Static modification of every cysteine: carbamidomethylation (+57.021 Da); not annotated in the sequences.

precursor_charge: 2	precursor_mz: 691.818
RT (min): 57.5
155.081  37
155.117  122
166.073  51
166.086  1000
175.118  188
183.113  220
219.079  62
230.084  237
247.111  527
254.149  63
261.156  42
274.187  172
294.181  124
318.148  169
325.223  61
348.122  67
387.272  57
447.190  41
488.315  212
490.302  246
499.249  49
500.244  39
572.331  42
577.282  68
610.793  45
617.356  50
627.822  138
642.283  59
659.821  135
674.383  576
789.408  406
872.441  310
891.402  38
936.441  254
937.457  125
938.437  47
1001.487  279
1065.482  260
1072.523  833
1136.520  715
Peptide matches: {"VM[Oxidation]AEM[Oxidation]DGETIVR": "confident"}
Formula: C55H95N15O22S2
Matched intensity: 69%
Cleavages seen: 11 of 11
Source protein: NADH-quinone oxidoreductase subunit C/D (nuoC, Q6MIR5)
Protein positions: 194-205
Species: Bdellovibrio bacteriovorus
Annotation: y_1 175.118, b_2-CH4SO 183.113, internal-M[Oxidation]A 219.079, b_2 247.111, b_3-CH4SO 254.149, y_2 274.187, b_3 318.148, internal-M[Oxidation]AE 348.122, y_3 387.272, b_4 447.190, y_4 488.315, y_5 617.356, y_11++ 642.283, p-CH4SO++ 659.821, y_6 674.383, y_7 789.408, y_8-CH4SO 872.441, y_8 936.441, y_9-CH4SO 1001.487, y_9 1065.482, y_10-CH4SO 1072.523, y_10 1136.520

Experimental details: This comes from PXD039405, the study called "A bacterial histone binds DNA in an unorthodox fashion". Conditions of this sample: organism: Bdellovibrio bacteriovorus; material: cells; extract: whole cell extract; method: Q Exactive, HCD, 120 min gradient. Proteolytic enzyme: trypsin. For these spectra the fragmentation method was HCD.